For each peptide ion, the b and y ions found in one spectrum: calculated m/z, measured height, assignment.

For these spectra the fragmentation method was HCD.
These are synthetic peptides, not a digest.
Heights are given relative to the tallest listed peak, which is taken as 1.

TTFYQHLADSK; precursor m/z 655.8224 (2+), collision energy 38
147.113/0.82 = y1+|203.103/0.30 = b2+|234.145/1.00 = y2+|349.172/0.19 = y3+|350.171/0.13 = b3+|420.209/0.29 = y4+|533.293/0.32 = y5+|670.352/0.35 = y6+
778.352/0.05 = b6+|961.474/0.17 = y8+|962.473/0.09 = b8+|1108.542/0.12 = y9+

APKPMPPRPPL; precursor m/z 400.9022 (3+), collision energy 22
132.102/0.22 = y1+|263.146/0.04 = b5++|311.673/0.10 = b6++|326.207/0.05 = y3+|338.711/0.22 = y6++|438.250/0.08 = b8++|482.309/0.05 = y4+|486.776/0.12 = b9++
516.805/0.05 = y9++|525.285/0.59 = b5+|565.331/0.14 = y10++|579.361/1.00 = y5+|676.414/0.39 = y6+|904.507/0.06 = y8+

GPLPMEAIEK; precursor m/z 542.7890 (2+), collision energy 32
147.113/0.02 = y1+|155.081/0.64 = b2+|268.166/0.12 = b3+|276.155/0.03 = y2+|365.218/0.01 = b4+|389.239/0.03 = y3+|409.210/0.29 = y7++|460.277/0.05 = y4+
465.752/0.01 = y8++|496.259/0.01 = b5+|514.278/0.04 = y9++|589.319/0.06 = y5+|625.301/0.01 = b6+|696.339/0.01 = b7+|720.360/0.08 = y6+|809.423/0.01 = b8+
817.412/1.00 = y7+|930.496/0.10 = y8+

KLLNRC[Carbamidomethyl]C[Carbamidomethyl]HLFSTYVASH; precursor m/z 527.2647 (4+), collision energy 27
156.077/1.00 = y1+|207.111/0.10 = y4++|243.109/0.28 = y2+|288.642/0.12 = y5++|314.146/0.55 = y3+|339.166/0.05 = y6++|361.516/0.09 = b8+++|399.211/0.24 = b9+++
413.214/0.63 = y4+|448.234/0.22 = b10+++|477.245/0.16 = b11+++|510.927/0.06 = b12+++|541.771/0.74 = b8++|576.278/0.40 = y5+|598.304/0.63 = b14+++|598.313/0.63 = b9++
622.291/0.15 = y15+++|659.986/0.23 = y16+++|671.847/0.24 = b10++|677.325/0.19 = y6+|715.363/0.17 = b11++|764.357/0.33 = y7+|765.887/0.30 = b12++|847.419/0.16 = b13++
896.953/0.07 = b14++|911.426/0.11 = y8+